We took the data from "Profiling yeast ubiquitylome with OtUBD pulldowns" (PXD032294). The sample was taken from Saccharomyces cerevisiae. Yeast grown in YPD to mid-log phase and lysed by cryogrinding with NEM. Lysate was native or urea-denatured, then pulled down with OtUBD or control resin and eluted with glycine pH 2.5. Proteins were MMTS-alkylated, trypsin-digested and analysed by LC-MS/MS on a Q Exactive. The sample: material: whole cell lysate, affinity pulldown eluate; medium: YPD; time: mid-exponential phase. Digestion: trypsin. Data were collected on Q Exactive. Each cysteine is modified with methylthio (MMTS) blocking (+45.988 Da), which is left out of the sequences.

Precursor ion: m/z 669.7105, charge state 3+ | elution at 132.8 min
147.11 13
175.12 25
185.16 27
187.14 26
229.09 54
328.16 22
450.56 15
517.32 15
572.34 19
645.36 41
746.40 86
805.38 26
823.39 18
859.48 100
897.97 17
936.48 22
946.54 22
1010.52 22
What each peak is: y1 +R = 175.12 | y5 = 645.36 | y6 +T = 746.40 | y7 +L = 859.48 | y17++ = 897.97 | a2 = 185.16
Possible sequences: {"VIPPASPSQASILTEEVIR": "90%"}
Calculated monoisotopic mass: 2006.1048 Da
Precursor error: +2.4 ppm